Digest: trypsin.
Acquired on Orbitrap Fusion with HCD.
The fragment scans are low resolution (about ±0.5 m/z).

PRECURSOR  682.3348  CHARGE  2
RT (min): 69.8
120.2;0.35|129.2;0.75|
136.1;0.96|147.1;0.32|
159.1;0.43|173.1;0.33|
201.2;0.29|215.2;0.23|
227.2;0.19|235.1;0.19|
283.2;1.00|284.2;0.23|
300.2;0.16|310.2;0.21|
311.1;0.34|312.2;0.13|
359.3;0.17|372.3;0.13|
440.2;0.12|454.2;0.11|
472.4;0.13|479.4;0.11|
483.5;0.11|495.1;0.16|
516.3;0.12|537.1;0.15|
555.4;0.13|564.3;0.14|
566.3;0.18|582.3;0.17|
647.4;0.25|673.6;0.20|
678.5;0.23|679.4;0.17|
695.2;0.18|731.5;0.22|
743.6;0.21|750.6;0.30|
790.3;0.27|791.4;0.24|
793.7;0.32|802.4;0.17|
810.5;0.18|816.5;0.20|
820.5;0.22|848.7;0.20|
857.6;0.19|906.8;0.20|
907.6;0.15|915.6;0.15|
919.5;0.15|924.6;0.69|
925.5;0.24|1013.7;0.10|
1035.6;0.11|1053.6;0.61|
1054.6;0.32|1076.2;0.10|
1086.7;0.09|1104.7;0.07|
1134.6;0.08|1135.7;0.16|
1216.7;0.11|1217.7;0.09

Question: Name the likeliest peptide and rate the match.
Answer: FYEADCYIVLK (confidence 99%)

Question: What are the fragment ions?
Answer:
m/z 129.2: y1-H2O
m/z 136.1: imm Y
m/z 147.1: y1
m/z 283.2: a2
m/z 311.1: b2
m/z 359.3: y3
m/z 440.2: b3
m/z 472.4: y4
m/z 673.6: precursor-H2O++
m/z 924.6: y8
m/z 925.5: y8 M+1
m/z 1035.6: y9-H2O
m/z 1053.6: y9
m/z 1054.6: y9 M+1
m/z 1104.7: b9
m/z 1216.7: y10